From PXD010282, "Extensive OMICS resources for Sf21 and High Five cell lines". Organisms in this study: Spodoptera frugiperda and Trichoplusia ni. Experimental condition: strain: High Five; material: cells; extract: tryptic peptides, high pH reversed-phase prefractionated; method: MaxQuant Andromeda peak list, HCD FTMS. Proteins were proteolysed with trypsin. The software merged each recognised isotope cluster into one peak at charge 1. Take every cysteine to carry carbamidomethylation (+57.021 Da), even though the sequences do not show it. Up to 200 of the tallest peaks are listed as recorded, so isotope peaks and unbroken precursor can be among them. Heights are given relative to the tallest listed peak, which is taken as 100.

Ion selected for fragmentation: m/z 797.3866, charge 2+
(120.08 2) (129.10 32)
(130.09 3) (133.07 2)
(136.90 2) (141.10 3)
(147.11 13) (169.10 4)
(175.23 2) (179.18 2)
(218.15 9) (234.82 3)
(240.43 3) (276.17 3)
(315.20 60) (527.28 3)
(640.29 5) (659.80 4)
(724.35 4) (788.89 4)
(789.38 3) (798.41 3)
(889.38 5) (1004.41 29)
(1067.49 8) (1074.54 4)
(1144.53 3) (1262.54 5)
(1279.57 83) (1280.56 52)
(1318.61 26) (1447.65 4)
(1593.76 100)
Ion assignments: 147.11 is y1, 218.15 is y2, 315.20 is y3, 527.28 is y5, 1074.54 is y9, 1318.61 is y11, 659.80 is y11++, 276.17 is b2, 1067.49 is b8, 1279.57 is b10, 640.29 is b10++, 1447.65 is b12, 724.35 is b12++, 129.10 is y1-H2O, 130.09 is y1-NH3, 1262.54 is b10-NH3, 788.89 is precursor-NH3++, 1593.76 is precursor, 141.10 is PA-CO internal, 169.10 is PA internal, 120.08 is Imm-F, 789.38 is precursor-NH3++ isotope
Rank 1: FKDEYNRNPDPAK
ID confidence: almost certain
PTMs: none
Cleavages seen: 6 of 12
Order not shown by the fragments: F1-K2, D3-E4, Y5-N8, P9-D10